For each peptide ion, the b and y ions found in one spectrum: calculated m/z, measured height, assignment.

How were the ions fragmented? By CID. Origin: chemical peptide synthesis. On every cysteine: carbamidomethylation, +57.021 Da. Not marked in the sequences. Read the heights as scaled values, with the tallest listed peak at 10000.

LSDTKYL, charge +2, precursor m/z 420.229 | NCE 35
MZ = 132.102; i = 700; label = y1
MZ = 201.123; i = 4099; label = b2
MZ = 273.150; i = 200; label = b5 2+
MZ = 295.165; i = 500; label = y2
MZ = 316.150; i = 600; label = b3
MZ = 320.171; i = 100; label = y5 2+
MZ = 354.682; i = 500; label = b6 2+
MZ = 363.687; i = 500; label = y6 2+
MZ = 524.308; i = 1300; label = y4
MZ = 545.293; i = 400; label = b5
MZ = 639.335; i = 10000; label = y5
MZ = 708.356; i = 2600; label = b6
MZ = 726.367; i = 3899; label = y6

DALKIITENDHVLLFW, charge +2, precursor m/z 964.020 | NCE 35
MZ = 300.155; i = 200; label = b3
MZ = 352.166; i = 700; label = y2
MZ = 428.250; i = 300; label = b4
MZ = 465.250; i = 300; label = y3
MZ = 541.334; i = 1000; label = b5
MZ = 578.334; i = 300; label = y4
MZ = 625.822; i = 1300; label = b11 2+
MZ = 654.419; i = 1300; label = b6
MZ = 675.357; i = 1300; label = b12 2+
MZ = 677.402; i = 200; label = y5
MZ = 693.856; i = 100; label = y11 2+
MZ = 731.899; i = 5200; label = b13 2+
MZ = 750.398; i = 200; label = y12 2+
MZ = 755.466; i = 600; label = b7
MZ = 788.441; i = 8398; label = b14 2+
MZ = 814.461; i = 900; label = y6
MZ = 861.975; i = 10000; label = b15 2+
MZ = 870.988; i = 300; label = y14 2+
MZ = 884.509; i = 700; label = b8
MZ = 906.506; i = 700; label = y15 2+
MZ = 929.488; i = 300; label = y7
MZ = 998.552; i = 100; label = b9
MZ = 1043.531; i = 800; label = y8
MZ = 1113.579; i = 500; label = b10
MZ = 1172.573; i = 600; label = y9
MZ = 1250.638; i = 500; label = b11
MZ = 1273.621; i = 1700; label = y10
MZ = 1349.706; i = 1300; label = b12
MZ = 1386.705; i = 1200; label = y11
MZ = 1462.790; i = 1300; label = b13
MZ = 1499.789; i = 600; label = y12
MZ = 1575.874; i = 900; label = b14

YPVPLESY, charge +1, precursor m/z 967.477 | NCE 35
MZ = 360.192; i = 200; label = b3
MZ = 398.156; i = 300; label = y3
MZ = 570.329; i = 500; label = b5
MZ = 608.293; i = 10000; label = y5
MZ = 699.371; i = 1600; label = b6
MZ = 707.361; i = 800; label = y6
MZ = 786.403; i = 500; label = b7
MZ = 804.414; i = 500; label = y7

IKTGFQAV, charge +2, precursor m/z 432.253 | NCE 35
MZ = 189.123; i = 1400; label = y2
MZ = 242.186; i = 4500; label = b2
MZ = 317.182; i = 800; label = y3
MZ = 338.195; i = 200; label = b6 2+
MZ = 343.234; i = 400; label = b3
MZ = 373.713; i = 2500; label = b7 2+
MZ = 400.255; i = 600; label = b4
MZ = 464.250; i = 500; label = y4
MZ = 521.272; i = 400; label = y5
MZ = 547.324; i = 1000; label = b5
MZ = 622.320; i = 10000; label = y6
MZ = 675.382; i = 2600; label = b6
MZ = 746.420; i = 3501; label = b7
MZ = 750.414; i = 1400; label = y7

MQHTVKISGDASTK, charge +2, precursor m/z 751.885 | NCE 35
MZ = 248.160; i = 536; label = y2
MZ = 260.106; i = 357; label = b2
MZ = 335.193; i = 536; label = y3
MZ = 397.165; i = 893; label = b3
MZ = 406.230; i = 3928; label = y4
MZ = 498.213; i = 893; label = b4
MZ = 503.282; i = 357; label = y10 2+
MZ = 521.257; i = 357; label = y5
MZ = 549.274; i = 357; label = b10 2+
MZ = 553.806; i = 714; label = y11 2+
MZ = 578.278; i = 1786; label = y6
MZ = 584.793; i = 357; label = b11 2+
MZ = 597.281; i = 2322; label = b5
MZ = 622.336; i = 10000; label = y12 2+
MZ = 628.309; i = 714; label = b12 2+
MZ = 665.310; i = 3750; label = y7
MZ = 678.832; i = 1608; label = b13 2+
MZ = 686.365; i = 1071; label = y13 2+
MZ = 725.376; i = 3750; label = b6
MZ = 778.394; i = 4106; label = y8
MZ = 838.460; i = 1786; label = b7
MZ = 906.489; i = 7319; label = y9
MZ = 925.492; i = 893; label = b8
MZ = 982.514; i = 357; label = b9
MZ = 1005.557; i = 3750; label = y10
MZ = 1097.541; i = 4285; label = b10
MZ = 1106.605; i = 3928; label = y11
MZ = 1168.578; i = 1071; label = b11
MZ = 1243.664; i = 2142; label = y12
MZ = 1255.610; i = 536; label = b12
MZ = 1356.658; i = 893; label = b13